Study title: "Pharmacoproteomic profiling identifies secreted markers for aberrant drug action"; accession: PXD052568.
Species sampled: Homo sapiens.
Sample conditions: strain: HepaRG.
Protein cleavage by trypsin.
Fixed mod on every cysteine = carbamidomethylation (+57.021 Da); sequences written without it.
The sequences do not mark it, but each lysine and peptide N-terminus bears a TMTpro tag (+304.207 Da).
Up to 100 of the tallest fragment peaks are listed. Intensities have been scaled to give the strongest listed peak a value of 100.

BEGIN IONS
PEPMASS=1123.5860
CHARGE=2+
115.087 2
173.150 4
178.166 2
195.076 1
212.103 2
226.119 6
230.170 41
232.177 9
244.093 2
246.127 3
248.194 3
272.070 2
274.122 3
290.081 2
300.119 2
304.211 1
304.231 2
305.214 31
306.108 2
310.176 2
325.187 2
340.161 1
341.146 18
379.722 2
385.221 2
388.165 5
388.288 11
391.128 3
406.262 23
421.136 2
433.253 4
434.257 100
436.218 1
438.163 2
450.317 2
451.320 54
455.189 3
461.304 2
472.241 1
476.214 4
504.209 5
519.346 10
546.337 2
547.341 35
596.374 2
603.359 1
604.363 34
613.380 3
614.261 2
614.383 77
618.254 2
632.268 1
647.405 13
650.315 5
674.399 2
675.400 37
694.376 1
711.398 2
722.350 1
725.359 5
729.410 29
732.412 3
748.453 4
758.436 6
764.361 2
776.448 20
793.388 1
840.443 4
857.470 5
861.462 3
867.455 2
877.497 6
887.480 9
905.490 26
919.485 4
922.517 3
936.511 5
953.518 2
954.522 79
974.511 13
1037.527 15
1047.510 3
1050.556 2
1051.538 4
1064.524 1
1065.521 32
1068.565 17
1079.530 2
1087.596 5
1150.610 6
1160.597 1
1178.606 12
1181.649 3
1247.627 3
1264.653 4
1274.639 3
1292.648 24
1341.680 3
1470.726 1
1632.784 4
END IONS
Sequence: ELGATECINPQDYK - 99%
Modified residues: only the fixed ones | Theoretical neutral mass: 2245.1546 Da | Precursor mass error: +1.3 ppm | Intensity explained: 82% | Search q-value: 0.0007
Fragment annotation: 451.320 [y1 +K], 614.383 [y2 +Y], 729.410 [y3 +D], 857.470 [y4 +Q], 954.522 [y5 +P], 1068.565 [y6 +N], 1181.649 [y7 +I], 1341.680 [y8 +C], 1470.726 [y9 +E], 434.257 [b1 +E], 547.341 [b2 +L], 604.363 [b3 +G], 675.400 [b4 +A], 776.448 [b5 +T], 905.490 [b6 +E], 1065.521 [b7 +C], 1178.606 [b8 +I], 1292.648 [b9 +N], 1632.784 [b12 +PQD], 596.374 [y2-H2O], 711.398 [y3-H2O], 840.443 [y4-NH3], 936.511 [y5-H2O], 1050.556 [y6-H2O], 1051.538 [y6-NH3], 758.436 [b5-H2O], 887.480 [b6-H2O], 1047.510 [b7-H2O], 1160.597 [b8-H2O], 1274.639 [b9-H2O], 406.262 [a1], 519.346 [a2], 647.405 [a4], 748.453 [a5], 877.497 [a6], 1037.527 [a7], 1150.610 [a8], 1264.653 [a9], 212.103 [internal-NP], 226.119 [internal-PQ], 244.093 [internal-QD], 246.127 [internal-CI-CO], 272.070 [internal-EC-H2O], 274.122 [internal-CI], 290.081 [internal-EC], 325.187 [internal-INP], 340.161 [internal-NPQ], 341.146 [internal-PQD], 388.165 [internal-CIN], 391.128 [internal-TEC], 455.189 [internal-NPQD], 504.209 [internal-TECI], 305.214 [tag ion]